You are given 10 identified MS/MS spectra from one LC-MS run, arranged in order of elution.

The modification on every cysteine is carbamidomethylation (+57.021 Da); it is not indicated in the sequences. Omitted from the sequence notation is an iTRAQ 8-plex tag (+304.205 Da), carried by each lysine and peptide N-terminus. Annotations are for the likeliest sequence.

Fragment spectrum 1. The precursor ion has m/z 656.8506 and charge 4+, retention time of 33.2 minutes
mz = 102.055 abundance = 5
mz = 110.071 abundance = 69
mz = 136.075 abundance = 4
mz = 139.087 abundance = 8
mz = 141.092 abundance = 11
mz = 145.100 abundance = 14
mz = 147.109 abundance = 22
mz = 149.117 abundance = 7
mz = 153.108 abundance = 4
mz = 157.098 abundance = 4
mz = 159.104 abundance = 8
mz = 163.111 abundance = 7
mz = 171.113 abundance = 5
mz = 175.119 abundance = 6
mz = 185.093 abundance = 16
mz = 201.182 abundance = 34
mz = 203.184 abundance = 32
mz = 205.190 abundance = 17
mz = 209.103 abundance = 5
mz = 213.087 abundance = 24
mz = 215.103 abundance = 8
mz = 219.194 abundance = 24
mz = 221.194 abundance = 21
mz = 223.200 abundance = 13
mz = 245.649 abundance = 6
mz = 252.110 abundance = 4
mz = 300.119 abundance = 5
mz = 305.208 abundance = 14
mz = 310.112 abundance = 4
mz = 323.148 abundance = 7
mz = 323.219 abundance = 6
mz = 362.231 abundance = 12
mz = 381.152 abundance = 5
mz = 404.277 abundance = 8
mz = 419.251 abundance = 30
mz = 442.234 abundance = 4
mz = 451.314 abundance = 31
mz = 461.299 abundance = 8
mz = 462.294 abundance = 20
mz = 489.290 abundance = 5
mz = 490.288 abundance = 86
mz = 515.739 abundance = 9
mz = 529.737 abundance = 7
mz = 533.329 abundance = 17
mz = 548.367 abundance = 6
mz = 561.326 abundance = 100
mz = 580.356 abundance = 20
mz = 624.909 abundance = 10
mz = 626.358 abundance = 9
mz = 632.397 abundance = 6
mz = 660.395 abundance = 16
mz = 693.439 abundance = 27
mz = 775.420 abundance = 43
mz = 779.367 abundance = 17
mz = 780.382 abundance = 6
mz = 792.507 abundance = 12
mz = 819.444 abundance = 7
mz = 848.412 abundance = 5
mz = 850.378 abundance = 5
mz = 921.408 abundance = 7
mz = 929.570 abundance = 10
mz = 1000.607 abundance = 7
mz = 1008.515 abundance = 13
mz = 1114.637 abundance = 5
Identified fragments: 451.314 -> y1 +K | 580.356 -> y2 +E | 693.439 -> y3 +L | 792.507 -> y4 +V | 929.570 -> y5 +H | 1000.607 -> y6 +A | 1114.637 -> y7 +N | 626.358 -> y8^2 +H | 819.444 -> y12^2 | 362.231 -> b1 +G | 419.251 -> b2 +G | 490.288 -> b3 +A | 561.326 -> b4 +A | 660.395 -> b5 +V | 775.420 -> b6 +D | 848.412 -> b15^2 | 462.294 -> a3 | 533.329 -> a4 | 632.397 -> a5 | 171.113 -> int. AV | 185.093 -> int. DP-28 | 209.103 -> int. AH | 213.087 -> int. DP | 215.103 -> int. VD | 252.110 -> int. HN | 300.119 -> int. PDS | 381.152 -> int. EHN | 102.055 -> imm E | 110.071 -> imm H | 305.208 -> whole tag
Assignment: GGAAVDPDSGLEHNAHVLEK [secure]
Bond coverage: 15 of 19
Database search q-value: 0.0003

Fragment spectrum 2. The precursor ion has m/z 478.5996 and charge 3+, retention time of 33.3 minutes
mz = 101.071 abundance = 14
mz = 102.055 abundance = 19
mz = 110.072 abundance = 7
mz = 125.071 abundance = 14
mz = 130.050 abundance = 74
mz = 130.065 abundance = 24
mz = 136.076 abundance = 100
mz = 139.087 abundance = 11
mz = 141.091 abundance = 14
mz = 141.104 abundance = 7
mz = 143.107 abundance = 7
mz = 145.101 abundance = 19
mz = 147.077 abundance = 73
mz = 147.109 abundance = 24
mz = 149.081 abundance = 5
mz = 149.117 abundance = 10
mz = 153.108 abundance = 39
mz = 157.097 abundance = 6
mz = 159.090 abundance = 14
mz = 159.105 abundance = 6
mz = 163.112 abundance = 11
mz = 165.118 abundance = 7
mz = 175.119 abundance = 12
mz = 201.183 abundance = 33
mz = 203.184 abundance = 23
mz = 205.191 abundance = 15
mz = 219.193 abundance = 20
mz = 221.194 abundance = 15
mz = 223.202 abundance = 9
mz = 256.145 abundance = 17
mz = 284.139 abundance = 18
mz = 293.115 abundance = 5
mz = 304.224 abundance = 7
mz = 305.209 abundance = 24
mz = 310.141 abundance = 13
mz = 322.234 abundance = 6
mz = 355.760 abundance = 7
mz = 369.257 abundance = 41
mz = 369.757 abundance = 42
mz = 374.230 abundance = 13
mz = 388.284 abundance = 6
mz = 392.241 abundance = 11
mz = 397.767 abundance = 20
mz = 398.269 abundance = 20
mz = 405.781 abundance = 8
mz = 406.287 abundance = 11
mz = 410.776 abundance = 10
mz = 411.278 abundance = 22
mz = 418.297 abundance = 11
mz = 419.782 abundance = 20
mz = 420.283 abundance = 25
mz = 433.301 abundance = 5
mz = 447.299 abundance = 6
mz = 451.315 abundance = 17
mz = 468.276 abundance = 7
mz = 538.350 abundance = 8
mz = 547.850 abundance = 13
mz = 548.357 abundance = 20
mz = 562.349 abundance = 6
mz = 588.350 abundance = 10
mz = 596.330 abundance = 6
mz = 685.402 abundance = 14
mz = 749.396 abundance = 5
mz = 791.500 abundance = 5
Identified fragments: 175.119 -> y1 +R | 588.350 -> y5 | 685.402 -> y6 +P | 392.241 -> b1 +S | 749.396 -> b4 +LED | 101.071 -> imm Q | 102.055 -> imm E
Assignment: SLEDPSQVVR [probable]
Bond coverage: 4 of 9
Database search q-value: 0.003

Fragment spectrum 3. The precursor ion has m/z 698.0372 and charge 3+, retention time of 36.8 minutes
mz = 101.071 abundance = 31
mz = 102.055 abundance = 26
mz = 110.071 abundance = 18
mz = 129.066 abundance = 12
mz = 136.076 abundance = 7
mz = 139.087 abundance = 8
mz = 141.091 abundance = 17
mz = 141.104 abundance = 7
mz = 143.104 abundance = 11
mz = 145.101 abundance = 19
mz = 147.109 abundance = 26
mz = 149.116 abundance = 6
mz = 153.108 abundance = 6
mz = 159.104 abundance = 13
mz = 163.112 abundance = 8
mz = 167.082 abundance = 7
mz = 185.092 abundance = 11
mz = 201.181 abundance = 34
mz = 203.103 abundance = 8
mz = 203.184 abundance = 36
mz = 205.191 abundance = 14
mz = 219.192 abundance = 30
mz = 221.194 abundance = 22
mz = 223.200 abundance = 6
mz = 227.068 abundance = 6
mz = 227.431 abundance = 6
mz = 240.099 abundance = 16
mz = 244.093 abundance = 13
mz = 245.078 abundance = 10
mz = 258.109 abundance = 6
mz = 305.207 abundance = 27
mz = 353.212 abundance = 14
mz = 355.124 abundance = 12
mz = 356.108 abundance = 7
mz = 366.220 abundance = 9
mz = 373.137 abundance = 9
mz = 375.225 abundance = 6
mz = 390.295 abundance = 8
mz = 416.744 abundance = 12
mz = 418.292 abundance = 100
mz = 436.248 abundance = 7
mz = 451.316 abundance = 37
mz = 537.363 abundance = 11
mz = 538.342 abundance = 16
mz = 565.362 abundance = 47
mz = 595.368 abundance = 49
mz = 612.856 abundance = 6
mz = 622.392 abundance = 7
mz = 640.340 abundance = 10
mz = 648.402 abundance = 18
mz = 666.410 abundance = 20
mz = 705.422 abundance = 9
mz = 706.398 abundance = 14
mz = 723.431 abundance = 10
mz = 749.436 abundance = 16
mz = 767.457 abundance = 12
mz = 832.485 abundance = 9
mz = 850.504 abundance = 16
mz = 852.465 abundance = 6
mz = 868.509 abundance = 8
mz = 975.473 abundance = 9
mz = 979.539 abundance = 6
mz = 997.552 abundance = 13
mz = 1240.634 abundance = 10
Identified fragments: 451.316 -> y1 +K | 538.342 -> y2 +S | 595.368 -> y3 +G | 723.431 -> y4 +Q | 852.465 -> y5 +E | 418.292 -> b1 +L | 565.362 -> b2 +F | 666.410 -> b3 +T | 767.457 -> b4 +T | 868.509 -> b5 +T | 997.552 -> b6 +E | 1240.634 -> b8 +QD | 705.422 -> y4-18 | 706.398 -> y4-17 | 353.212 -> y4-18^2 | 648.402 -> b3-18 | 749.436 -> b4-18 | 850.504 -> b5-18 | 979.539 -> b6-18 | 390.295 -> a1 | 537.363 -> a2 | 185.092 -> int. TT-18 | 203.103 -> int. TT | 240.099 -> int. EQ-18 | 244.093 -> int. QD | 245.078 -> int. DE | 258.109 -> int. EQ | 355.124 -> int. EQD-18 | 373.137 -> int. EQD | 101.071 -> imm Q | 102.055 -> imm E
Assignment: LFTTTEQDEQGSK [secure]
Bond coverage: 11 of 12
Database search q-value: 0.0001

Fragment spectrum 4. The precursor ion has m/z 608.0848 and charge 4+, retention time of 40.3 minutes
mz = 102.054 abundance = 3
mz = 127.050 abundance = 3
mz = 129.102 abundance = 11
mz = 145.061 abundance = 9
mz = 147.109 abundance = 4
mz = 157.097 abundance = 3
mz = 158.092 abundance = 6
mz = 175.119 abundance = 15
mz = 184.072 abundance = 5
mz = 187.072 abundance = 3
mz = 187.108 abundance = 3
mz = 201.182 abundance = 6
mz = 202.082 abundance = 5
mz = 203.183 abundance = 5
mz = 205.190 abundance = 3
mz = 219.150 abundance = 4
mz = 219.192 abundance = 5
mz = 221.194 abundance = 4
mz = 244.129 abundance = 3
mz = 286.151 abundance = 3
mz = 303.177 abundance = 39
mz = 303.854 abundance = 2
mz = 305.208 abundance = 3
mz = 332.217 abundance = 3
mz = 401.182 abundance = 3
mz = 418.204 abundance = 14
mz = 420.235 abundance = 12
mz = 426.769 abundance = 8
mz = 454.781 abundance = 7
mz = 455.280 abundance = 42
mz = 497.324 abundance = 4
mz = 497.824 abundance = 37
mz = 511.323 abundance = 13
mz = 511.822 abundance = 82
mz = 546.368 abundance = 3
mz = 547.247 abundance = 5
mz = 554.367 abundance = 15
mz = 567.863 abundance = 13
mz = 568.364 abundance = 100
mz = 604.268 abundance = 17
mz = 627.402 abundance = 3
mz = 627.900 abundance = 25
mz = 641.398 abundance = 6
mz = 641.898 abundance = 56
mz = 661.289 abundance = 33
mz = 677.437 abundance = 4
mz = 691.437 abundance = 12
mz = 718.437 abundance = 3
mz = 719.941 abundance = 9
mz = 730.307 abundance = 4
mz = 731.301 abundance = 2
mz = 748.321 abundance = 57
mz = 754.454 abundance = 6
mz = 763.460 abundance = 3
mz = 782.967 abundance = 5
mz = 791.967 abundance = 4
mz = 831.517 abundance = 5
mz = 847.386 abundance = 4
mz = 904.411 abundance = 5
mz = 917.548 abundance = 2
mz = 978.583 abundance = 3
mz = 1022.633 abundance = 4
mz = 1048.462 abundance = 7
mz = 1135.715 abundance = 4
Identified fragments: 175.119 -> y1 +R | 303.177 -> y3 +GA | 418.204 -> y4 +D | 547.247 -> y5 +E | 604.268 -> y6 +G | 661.289 -> y7 +G | 748.321 -> y8 +S | 847.386 -> y9 +V | 904.411 -> y10 +G | 1048.462 -> y12 +GS | 420.235 -> b1 +D | 426.769 -> b2^2 +K | 455.280 -> b3^2 +G | 1022.633 -> b4 +I | 511.822 -> b4^2 | 1135.715 -> b5 +L | 568.364 -> b5^2 | 641.898 -> b6^2 +F | 691.437 -> b7^2 +V | 719.941 -> b8^2 +G | 763.460 -> b9^2 +S | 791.967 -> b10^2 +G | 158.092 -> y1-17 | 286.151 -> y3-17 | 401.182 -> y4-17 | 730.307 -> y8-18 | 731.301 -> y8-17 | 754.454 -> b9-18^2 | 782.967 -> b10-18^2 | 127.050 -> int. GS-18 | 129.102 -> int. VG-28 | 145.061 -> int. GS | 157.097 -> int. VG | 184.072 -> int. GSG-18 | 187.072 -> int. GE | 187.108 -> int. VS | 202.082 -> int. GSG | 244.129 -> int. VGS | 102.054 -> imm E
Assignment: DKGILFVGSGVSGGEDGAR [secure]
Bond coverage: 17 of 18
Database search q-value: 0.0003

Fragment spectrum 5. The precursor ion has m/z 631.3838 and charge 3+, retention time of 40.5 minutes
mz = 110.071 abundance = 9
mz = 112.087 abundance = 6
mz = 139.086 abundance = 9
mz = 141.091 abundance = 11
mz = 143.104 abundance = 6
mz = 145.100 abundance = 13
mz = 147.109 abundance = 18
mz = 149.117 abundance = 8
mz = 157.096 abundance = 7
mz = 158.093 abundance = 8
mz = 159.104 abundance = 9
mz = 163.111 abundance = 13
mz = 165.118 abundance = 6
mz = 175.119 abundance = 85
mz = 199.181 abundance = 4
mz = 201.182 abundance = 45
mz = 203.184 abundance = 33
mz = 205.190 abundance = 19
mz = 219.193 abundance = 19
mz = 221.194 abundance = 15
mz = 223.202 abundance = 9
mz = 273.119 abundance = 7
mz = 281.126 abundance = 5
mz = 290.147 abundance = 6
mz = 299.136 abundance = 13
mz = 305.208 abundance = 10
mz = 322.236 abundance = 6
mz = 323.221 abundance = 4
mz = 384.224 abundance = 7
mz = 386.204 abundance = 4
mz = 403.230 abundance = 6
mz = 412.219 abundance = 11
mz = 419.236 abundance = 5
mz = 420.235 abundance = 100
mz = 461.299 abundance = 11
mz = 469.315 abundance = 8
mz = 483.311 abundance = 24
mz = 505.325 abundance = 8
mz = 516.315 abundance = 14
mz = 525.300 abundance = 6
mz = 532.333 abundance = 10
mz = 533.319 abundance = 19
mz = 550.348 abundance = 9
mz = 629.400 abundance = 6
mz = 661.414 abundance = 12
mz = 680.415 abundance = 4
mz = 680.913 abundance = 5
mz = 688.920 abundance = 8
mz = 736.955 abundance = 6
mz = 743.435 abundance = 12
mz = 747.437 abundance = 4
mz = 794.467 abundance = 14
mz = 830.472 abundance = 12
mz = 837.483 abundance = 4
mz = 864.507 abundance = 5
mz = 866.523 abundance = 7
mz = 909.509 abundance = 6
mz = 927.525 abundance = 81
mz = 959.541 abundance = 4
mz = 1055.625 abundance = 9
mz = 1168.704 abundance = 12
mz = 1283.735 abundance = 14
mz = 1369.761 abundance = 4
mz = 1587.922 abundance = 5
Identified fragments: 175.119 -> y1 +R | 290.147 -> y2 +D | 403.230 -> y3 +L | 516.315 -> y4 +L | 629.400 -> y5 +I | 743.435 -> y6 +N | 830.472 -> y7 +S | 927.525 -> y8 +P | 680.415 -> y9^2 +K | 736.955 -> y10^2 +I | 420.235 -> b1 +D | 533.319 -> b2 +I | 483.311 -> b3^2 +K | 688.920 -> b7^2 | 158.093 -> y1-17 | 273.119 -> y2-17 | 386.204 -> y3-17 | 909.509 -> y8-18 | 505.325 -> a2 | 281.126 -> int. PSN-18 | 299.136 -> int. PSN | 412.219 -> int. PSNI | 525.300 -> int. PSNIL | 112.087 -> imm R-17 | 680.913 -> y9^2 13C
Assignment: DIKPSNILLDR [secure]
Bond coverage: 10 of 10
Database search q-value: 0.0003

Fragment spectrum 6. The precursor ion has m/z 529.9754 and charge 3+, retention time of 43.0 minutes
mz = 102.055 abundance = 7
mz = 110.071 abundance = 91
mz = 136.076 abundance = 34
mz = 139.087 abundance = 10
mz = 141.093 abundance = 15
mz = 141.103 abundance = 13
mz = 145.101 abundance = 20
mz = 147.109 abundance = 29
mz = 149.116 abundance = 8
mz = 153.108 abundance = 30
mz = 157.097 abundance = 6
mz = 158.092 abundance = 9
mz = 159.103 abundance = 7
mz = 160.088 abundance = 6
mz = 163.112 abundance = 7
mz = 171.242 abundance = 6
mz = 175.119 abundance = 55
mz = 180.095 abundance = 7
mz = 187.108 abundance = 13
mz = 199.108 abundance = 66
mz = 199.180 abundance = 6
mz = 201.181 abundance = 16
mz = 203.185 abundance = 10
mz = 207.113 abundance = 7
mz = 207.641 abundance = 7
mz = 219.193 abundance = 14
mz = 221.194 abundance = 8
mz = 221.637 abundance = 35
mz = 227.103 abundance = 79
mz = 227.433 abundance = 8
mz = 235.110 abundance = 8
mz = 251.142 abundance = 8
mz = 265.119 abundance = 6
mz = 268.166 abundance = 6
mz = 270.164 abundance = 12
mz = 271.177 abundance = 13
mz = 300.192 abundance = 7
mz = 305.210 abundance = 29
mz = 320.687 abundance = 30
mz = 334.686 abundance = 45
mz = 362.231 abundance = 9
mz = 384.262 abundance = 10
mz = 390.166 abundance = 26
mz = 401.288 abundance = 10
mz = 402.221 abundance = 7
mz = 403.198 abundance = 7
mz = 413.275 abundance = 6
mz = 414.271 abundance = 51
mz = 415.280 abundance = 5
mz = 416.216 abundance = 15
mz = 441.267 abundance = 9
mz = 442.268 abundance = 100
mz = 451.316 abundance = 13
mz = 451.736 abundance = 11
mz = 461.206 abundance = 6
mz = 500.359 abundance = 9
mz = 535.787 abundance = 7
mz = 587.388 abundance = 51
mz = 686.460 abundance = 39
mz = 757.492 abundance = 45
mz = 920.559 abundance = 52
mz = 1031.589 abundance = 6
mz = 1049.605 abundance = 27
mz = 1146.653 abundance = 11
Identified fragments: 175.119 -> y1 +R | 401.288 -> y3 +LL | 500.359 -> y4 +V | 587.388 -> y5 +S | 686.460 -> y6 +V | 757.492 -> y7 +A | 920.559 -> y8 +Y | 1049.605 -> y9 +E | 1146.653 -> y10 +P | 442.268 -> b1 +H | 221.637 -> b1^2 | 270.164 -> b2^2 +P | 334.686 -> b3^2 +E | 416.216 -> b4^2 +Y | 451.736 -> b5^2 +A | 158.092 -> y1-17 | 271.177 -> y2-17 | 384.262 -> y3-17 | 1031.589 -> y9-18 | 535.787 -> b7-18^2 | 414.271 -> a1 | 187.108 -> int. VS | 199.108 -> int. PE-28 | 207.113 -> int. YA-28 | 227.103 -> int. PE | 235.110 -> int. YA | 300.192 -> int. SVL | 390.166 -> int. PEY | 413.275 -> int. SVLL | 461.206 -> int. PEYA | 102.055 -> imm E | 110.071 -> imm H | 136.076 -> imm Y
Assignment: HPEYAVSVLLR [secure]
Bond coverage: 9 of 10
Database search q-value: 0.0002

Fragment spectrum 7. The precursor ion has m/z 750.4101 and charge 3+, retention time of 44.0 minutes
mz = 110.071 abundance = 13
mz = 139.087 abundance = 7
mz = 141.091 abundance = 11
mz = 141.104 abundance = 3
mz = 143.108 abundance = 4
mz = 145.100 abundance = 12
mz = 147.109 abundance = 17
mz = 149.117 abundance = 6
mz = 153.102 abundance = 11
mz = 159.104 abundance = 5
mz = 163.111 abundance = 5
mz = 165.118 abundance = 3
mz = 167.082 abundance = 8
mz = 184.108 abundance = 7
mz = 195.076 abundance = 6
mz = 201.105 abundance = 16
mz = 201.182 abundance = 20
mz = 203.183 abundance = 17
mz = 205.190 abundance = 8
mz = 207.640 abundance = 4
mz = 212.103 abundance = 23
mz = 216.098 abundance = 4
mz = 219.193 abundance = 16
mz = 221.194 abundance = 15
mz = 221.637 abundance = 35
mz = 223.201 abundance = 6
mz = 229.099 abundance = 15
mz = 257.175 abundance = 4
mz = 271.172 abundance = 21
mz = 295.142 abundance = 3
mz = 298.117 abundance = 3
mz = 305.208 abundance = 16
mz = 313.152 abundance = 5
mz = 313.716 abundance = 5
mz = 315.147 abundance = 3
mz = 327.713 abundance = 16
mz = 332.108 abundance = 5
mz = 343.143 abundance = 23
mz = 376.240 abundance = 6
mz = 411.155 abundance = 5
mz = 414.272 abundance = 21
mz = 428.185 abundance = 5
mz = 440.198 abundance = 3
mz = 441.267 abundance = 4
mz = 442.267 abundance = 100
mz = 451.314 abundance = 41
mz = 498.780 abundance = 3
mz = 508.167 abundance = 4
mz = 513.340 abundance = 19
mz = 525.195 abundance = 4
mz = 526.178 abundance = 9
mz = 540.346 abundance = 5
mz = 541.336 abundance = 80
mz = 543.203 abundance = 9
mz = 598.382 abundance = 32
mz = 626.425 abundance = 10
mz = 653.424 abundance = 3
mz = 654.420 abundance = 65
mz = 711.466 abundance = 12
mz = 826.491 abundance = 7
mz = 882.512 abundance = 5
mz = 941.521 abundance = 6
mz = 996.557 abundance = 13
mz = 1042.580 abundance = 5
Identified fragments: 451.314 -> y1 +K | 598.382 -> y2 +F | 711.466 -> y3 +L | 826.491 -> y4 +D | 941.521 -> y5 +D | 442.267 -> b1 +H | 221.637 -> b1^2 | 541.336 -> b2 +V | 271.172 -> b2^2 | 654.420 -> b3 +I | 327.713 -> b3^2 | 376.240 -> b4^2 +P | 882.512 -> b5 +M | 996.557 -> b6 +N | 498.780 -> b6^2 | 414.272 -> a1 | 513.340 -> a2 | 626.425 -> a3 | 184.108 -> int. NP-28 | 201.105 -> int. PM-28 | 212.103 -> int. NP | 216.098 -> int. NT | 229.099 -> int. PM | 332.108 -> int. TDD | 343.143 -> int. PMN | 543.203 -> int. PNTDD | 110.071 -> imm H | 305.208 -> whole tag
Assignment: HVIPMNPNTDDLFK [secure]
Bond coverage: 11 of 13
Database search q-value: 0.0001

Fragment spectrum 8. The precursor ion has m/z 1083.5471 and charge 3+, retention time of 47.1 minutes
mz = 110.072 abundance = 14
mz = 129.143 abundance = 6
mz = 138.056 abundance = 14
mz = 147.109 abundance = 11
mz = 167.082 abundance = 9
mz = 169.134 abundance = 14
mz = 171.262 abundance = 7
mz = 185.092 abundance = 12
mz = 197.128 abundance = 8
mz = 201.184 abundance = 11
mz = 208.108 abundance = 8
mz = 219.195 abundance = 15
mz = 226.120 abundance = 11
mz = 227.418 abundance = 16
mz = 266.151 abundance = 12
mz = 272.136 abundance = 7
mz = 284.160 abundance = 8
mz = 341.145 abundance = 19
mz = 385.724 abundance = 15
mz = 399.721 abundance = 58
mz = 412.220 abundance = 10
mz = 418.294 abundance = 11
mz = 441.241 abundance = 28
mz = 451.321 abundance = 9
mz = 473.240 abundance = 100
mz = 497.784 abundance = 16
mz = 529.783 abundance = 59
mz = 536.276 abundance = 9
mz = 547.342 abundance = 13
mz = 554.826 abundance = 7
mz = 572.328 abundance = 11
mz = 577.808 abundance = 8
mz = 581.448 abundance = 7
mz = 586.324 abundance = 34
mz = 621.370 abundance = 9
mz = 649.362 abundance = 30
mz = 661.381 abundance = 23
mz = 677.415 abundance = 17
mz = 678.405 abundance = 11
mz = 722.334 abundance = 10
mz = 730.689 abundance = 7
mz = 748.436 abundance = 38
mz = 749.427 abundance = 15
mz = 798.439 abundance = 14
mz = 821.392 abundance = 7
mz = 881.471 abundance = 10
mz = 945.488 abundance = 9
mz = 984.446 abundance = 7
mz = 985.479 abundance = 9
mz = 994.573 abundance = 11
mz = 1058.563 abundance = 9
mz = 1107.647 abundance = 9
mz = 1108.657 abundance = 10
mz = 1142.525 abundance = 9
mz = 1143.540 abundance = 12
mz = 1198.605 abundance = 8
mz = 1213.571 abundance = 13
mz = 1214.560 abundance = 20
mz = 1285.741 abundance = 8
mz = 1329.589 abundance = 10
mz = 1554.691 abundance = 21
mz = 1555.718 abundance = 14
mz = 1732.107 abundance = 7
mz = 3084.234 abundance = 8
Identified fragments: 722.334 -> y6 | 821.392 -> y7 +V | 984.446 -> y8 +Y | 1142.525 -> y10 +GT | 1213.571 -> y11 +A | 418.294 -> b1 +L | 547.342 -> b2 +E | 661.381 -> b3 +N | 798.439 -> b4 +H | 399.721 -> b4^2 | 945.488 -> b5 +M(ox) | 473.240 -> b5^2 | 1058.563 -> b6 +L | 529.783 -> b6^2 | 586.324 -> b7^2 +L | 272.136 -> y2-17 | 881.471 -> b5-64 | 1107.647 -> b7-64 | 577.808 -> b7-17^2 | 167.082 -> int. PS-18 | 185.092 -> int. PS | 226.120 -> int. QP | 266.151 -> int. PSV-18 | 284.160 -> int. PSV | 341.145 -> int. PQD | 412.220 -> int. PSVQ | 110.072 -> imm H | 1108.657 -> b7-64 13C
Assignment: LENHM(ox)LLLPSVQPQDAGTYVCTATNR [probable]
Bond coverage: 12 of 25
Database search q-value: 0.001

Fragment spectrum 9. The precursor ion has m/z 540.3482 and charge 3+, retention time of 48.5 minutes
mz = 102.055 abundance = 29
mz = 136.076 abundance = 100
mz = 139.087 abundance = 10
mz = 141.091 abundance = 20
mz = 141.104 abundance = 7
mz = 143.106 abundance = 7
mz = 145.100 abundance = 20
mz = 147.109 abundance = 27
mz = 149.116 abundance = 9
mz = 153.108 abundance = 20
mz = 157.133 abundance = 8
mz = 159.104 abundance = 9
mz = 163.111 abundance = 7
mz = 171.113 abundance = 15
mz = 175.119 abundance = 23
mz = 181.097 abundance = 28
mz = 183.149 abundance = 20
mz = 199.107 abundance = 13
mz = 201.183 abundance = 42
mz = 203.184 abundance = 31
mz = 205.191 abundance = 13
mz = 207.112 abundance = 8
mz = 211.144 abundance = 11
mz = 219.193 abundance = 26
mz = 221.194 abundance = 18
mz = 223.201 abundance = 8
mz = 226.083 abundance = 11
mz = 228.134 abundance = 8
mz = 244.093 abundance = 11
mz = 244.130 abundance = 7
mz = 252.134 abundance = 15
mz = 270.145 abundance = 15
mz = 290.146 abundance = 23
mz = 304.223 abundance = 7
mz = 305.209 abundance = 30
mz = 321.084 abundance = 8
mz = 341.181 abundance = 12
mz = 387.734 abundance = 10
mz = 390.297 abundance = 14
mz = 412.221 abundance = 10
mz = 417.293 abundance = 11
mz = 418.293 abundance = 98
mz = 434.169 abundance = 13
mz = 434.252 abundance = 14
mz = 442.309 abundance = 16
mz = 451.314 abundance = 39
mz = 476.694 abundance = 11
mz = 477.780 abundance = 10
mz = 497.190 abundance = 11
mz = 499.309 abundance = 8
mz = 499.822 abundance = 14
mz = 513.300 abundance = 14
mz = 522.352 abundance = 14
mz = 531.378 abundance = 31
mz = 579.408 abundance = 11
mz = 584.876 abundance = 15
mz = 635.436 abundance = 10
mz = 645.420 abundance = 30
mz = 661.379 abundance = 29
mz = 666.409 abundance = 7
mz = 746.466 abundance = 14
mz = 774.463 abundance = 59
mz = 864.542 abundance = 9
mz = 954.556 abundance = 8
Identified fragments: 451.314 -> y1 +K | 522.352 -> y2 +A | 635.436 -> y3 +I | 434.252 -> b1 +E | 661.379 -> b4 +LGG | 774.463 -> b5 +L | 584.876 -> y9-17^2 | 746.466 -> a5 | 102.055 -> imm E | 305.209 -> whole tag
Assignment: ELGGLPIIAK [secure]
Bond coverage: 6 of 9
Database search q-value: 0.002

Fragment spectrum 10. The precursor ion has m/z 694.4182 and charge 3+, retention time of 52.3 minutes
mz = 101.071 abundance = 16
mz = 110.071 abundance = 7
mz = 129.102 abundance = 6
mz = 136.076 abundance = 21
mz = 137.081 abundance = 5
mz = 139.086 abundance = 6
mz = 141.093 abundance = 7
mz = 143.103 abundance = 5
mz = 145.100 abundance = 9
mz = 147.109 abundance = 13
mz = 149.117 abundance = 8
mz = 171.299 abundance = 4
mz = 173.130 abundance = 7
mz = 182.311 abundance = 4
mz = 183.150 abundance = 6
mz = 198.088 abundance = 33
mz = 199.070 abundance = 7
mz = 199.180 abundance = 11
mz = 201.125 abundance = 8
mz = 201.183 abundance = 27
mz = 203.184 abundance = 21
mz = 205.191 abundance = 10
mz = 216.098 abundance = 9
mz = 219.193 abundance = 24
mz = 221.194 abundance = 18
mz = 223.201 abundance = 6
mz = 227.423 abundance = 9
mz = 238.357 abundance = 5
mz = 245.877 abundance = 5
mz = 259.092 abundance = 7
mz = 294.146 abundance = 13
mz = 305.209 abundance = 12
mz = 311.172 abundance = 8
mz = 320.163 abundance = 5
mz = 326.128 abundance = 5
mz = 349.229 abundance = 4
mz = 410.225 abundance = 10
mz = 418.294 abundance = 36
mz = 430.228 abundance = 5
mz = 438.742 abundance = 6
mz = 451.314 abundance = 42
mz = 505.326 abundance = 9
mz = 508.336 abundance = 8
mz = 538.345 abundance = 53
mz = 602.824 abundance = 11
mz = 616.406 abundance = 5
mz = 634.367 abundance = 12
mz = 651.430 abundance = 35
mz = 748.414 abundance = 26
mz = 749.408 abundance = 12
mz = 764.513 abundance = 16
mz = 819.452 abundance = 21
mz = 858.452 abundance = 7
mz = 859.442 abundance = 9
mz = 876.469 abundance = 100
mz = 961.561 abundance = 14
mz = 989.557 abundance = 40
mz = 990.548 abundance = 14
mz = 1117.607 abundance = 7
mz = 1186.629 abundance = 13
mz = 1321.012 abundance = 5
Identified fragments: 451.314 -> y1 +K | 538.345 -> y2 +S | 651.430 -> y3 +L | 764.513 -> y4 +L | 418.294 -> b1 +L | 505.326 -> b2 +S | 634.367 -> b3 +E | 748.414 -> b4 +N | 819.452 -> b5 +A | 876.469 -> b6 +G | 989.557 -> b7 +I | 1117.607 -> b8 +Q | 858.452 -> b6-18 | 859.442 -> b6-17 | 1186.629 -> b9-18 | 961.561 -> a7 | 198.088 -> int. QS-18 | 216.098 -> int. QS | 101.071 -> imm Q | 305.209 -> whole tag
Assignment: LSENAGIQSLLLSK [secure]
Bond coverage: 12 of 13
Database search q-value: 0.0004

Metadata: The sample originates from Capra hircus. Conditions of this sample: strain: Anhui white goat; material: ovary; itraq mix: prepubertal and pubertal ovaries. Proteins were digested with trypsin. Run on Q Exactive HF.